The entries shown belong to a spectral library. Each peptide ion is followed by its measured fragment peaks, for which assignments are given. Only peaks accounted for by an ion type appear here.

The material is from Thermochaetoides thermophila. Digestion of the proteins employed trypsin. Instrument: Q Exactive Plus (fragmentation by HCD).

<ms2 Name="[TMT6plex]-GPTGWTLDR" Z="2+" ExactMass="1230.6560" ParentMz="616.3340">
<mz>112.087 158.092 159.091 175.119 230.170 259.196 273.118 287.191 290.146 330.166 386.202 403.229 485.290 487.252 504.277 542.312 607.331 700.394 728.391 747.374 801.448 811.430 829.440 914.526 924.511 942.526 945.478 1057.549</mz>
<intensity>73 94 52 999 584 73 174 195 39 30 79 35 73 38 58 207 193 225 304 99 63 144 409 56 32 120 272 719</intensity>
<ion>"imm(R-NH3)" "y1-NH3" "imm(W)" "y1" "tag ion" "a1" "y2-NH3" "b1" "y2" "internal TLD" "y3-NH3" "y3" "b3" "y4-NH3" "y4" "b4" "prec-H2O 2+" "a5" "b5" "y6" "a6" "b6-H2O" "b6" "a7" "b7-H2O" "b7" "y8" "b8"</ion>
</ms2>
Match probability: 99%